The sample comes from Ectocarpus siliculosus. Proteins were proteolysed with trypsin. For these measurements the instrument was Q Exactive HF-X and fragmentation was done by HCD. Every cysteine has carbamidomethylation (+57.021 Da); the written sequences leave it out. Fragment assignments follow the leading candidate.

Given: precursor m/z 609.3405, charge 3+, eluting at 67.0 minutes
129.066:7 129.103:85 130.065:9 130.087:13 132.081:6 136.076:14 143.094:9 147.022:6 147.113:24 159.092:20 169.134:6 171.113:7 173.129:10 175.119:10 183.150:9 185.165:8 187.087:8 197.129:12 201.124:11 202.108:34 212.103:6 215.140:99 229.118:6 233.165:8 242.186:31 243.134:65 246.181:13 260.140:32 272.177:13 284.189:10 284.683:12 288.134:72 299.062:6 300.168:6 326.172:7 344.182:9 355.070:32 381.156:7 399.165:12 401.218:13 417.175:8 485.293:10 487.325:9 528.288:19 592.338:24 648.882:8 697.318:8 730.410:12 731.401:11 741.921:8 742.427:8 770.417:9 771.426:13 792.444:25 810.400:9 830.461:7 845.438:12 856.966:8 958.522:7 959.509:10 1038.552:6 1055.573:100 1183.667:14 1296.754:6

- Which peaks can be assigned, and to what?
  y1-H2O+ at 129.103; y1-NH3+ at 130.087; y1+ at 147.113; imm. W at 159.092; internal-LD-CO at 201.124; a2+ at 215.140; internal-LD at 229.118; internal-LK at 242.186; b2+ at 243.134; y2+ at 246.181; internal-TW-CO at 260.140; internal-WL-CO at 272.177; internal-TW at 288.134; internal-WL at 300.168; b3-H2O+ at 326.172; b3+ at 344.182; internal-ETW-H2O at 399.165; internal-TWL at 401.218; internal-ETW at 417.175; y4+ at 487.325; y9++ at 528.288; y10++ at 592.338; y11++ at 648.882; internal-PLDNEQ at 697.318; y6+ at 730.410; y12++ at 741.921; y12++ M+1 at 742.427; y13++ at 792.444; y7+ at 845.438; y14++ at 856.966; y8+ at 958.522; y9-NH3+ at 1038.552; y9+ at 1055.573; y10+ at 1183.667; y11+ at 1296.754

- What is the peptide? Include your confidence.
  LETWLKPLDNEQLVK
P(correct): 0.99

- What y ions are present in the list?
  y1, y2, y4, y6, y7, y8, y9, y10, y11, y12, y13 and y14.